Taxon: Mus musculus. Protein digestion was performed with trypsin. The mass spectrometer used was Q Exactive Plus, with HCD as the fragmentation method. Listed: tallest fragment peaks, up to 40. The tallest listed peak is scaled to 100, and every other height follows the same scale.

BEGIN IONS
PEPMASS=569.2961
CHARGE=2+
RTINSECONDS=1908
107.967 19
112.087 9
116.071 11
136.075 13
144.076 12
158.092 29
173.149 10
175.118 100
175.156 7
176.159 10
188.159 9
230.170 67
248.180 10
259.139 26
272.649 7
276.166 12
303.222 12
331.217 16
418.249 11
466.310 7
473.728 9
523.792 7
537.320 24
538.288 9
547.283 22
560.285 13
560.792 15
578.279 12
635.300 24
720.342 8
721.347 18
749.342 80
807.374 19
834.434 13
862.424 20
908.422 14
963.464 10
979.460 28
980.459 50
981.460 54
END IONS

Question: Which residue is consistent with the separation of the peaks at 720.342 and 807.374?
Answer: The interval measures 87.032 and matches serine (S), residue mass 87.032.

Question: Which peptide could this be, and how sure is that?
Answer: (tmt)-TSC(cam)GNITR, probability 99%

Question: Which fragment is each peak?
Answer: {"175.118": "y1", "276.166": "y2", "720.342": "y6", "807.374": "y7", "331.217": "b1", "418.249": "b2", "578.279": "b3", "635.300": "b4", "749.342": "b5", "862.424": "b6", "158.092": "y1-NH3", "259.139": "y2-NH3", "303.222": "a1", "721.347": "a5", "834.434": "a6", "112.087": "Imm-R-NH3", "230.170": "intact tag"}